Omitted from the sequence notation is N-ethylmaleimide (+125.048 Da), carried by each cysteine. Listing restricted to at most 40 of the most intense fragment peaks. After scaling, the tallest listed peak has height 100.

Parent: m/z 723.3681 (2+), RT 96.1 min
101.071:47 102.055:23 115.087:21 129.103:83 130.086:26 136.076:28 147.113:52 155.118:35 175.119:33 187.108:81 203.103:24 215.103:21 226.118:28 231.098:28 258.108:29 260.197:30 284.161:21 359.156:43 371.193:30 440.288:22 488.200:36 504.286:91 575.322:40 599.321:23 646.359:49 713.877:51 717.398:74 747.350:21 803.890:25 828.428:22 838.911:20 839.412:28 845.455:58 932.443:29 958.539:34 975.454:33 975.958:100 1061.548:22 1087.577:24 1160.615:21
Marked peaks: 147.113 = y1 +K; 260.197 = y2 +L; 504.286 = y4 +PM[Oxidation]; 575.322 = y5 +A; 646.359 = y6 +A; 717.398 = y7 +A; 845.455 = y8 +Q; 958.539 = y9 +L; 1087.577 = y10 +E; 231.098 = b2 +TE; 359.156 = b3 +Q; 488.200 = b4 +E; 129.103 = y1-H2O; 130.086 = y1-NH3; 440.288 = y4-CH4SO; 828.428 = y8-NH3; 599.321 = y11-H2O 2+; 203.103 = a2; 258.108 = internal-EQ; 371.193 = internal-QEL; 101.071 = immonium Q; 102.055 = immonium E
Suggested sequence: TEQELQAAAPM[Oxidation]LK - highly likely, 95%
Mass error: -1.1 ppm
Bonds covered: 10 of 12
Species: Drosophila melanogaster
Neutral mass: 1444.722 Da
Cleavage: one end was not made by the enzyme
Residues whose order the peaks leave open: T1-E2, P10-M11

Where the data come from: Sample organism: Drosophila melanogaster. Digestion of the proteins employed trypsin. Data were collected with HCD fragmentation on Q Exactive Plus.